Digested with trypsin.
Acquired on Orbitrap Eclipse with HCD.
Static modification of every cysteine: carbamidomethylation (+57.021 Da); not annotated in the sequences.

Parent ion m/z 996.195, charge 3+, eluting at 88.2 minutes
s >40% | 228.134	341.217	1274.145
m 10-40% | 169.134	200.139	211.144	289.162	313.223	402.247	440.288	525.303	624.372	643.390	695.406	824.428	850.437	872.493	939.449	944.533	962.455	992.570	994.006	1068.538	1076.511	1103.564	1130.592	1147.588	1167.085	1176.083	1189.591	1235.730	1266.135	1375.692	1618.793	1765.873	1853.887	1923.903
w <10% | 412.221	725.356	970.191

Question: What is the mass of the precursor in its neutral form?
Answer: 2985.563 Da. Working: subtract the proton mass 1.00728 from the m/z, then multiply by 3.

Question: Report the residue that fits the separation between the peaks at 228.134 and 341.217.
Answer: The interval measures 113.083 and matches leucine or isoleucine (L/I), residue mass 113.084.

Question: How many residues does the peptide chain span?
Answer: The peptide has 29 residues.

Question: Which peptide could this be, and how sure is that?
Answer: NLLVPVGSAIVASFNESVLHDVASTYAGR
Reliability: 99%

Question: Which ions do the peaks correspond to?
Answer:
725.356  y7
824.428  y8 +V
939.449  y9 +D
1076.511  y10 +H
1189.591  y11 +L
1375.692  y13 +SV
1618.793  y15 +NE
1765.873  y16 +F
1923.903  y18 +AS
962.455  y18²⁺
1068.538  y20²⁺ +IV
1147.588  y22²⁺ +SA
1176.083  y23²⁺ +G
1274.145  y25²⁺ +PV
228.134  b2 +NL
341.217  b3 +L
440.288  b4 +V
1167.085  y23-H2O²⁺
200.139  a2
313.223  a3
412.221  int(PVGSA)
525.303  int(PVGSAI)